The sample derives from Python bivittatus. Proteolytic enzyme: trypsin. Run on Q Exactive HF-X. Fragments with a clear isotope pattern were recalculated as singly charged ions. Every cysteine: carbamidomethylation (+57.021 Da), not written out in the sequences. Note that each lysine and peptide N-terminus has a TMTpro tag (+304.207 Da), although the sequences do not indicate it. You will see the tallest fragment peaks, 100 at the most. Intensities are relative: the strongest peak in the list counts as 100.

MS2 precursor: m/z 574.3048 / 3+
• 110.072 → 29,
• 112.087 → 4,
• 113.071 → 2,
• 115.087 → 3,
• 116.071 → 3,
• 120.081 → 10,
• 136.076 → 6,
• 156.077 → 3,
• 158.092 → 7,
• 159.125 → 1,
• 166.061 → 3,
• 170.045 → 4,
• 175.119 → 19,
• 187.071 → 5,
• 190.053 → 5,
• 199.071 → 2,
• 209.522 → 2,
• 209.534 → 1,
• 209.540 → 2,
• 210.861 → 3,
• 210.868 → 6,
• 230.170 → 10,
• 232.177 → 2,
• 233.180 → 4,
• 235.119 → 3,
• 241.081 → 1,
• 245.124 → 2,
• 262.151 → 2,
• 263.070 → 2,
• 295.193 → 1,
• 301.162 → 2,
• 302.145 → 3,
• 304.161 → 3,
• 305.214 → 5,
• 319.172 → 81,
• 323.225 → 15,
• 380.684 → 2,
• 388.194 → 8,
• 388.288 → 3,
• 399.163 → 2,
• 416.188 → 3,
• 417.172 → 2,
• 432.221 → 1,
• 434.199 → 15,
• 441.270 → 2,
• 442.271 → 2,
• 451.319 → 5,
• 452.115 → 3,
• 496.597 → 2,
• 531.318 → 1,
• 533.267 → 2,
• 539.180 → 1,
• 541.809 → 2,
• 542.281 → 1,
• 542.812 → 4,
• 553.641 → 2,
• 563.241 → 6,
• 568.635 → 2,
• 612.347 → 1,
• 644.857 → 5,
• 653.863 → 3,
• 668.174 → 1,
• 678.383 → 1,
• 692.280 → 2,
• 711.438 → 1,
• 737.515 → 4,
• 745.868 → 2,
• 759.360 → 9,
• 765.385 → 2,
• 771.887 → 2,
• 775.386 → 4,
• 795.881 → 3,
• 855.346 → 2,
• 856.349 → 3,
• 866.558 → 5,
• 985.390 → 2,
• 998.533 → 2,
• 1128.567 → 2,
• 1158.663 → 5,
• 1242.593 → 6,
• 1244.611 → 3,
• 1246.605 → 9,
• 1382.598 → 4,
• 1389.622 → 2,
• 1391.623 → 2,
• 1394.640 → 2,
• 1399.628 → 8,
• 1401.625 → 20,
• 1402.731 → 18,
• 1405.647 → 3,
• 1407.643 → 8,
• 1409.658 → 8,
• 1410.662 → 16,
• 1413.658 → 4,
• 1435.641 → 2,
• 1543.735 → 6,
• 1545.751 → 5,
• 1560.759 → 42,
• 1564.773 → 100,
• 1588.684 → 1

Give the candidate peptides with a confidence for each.
KEYEEDGSR
Estimated confidence: 0.99

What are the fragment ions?
y1: 175.12
y2: 262.15
y3: 319.17
y4: 434.20
y5: 563.24
y6: 692.28
y7: 855.35
b1: 737.52
b2: 866.56
b4: 1158.66
b6: 1402.73
y1-NH3: 158.09
y2-NH3: 245.12
y3-H2O: 301.16
y3-NH3: 302.15
y4-H2O: 416.19
y4-NH3: 417.17
b8-NH3++: 765.39
imm(R-NH3): 112.09
imm(Y): 136.08
tag ion: 305.21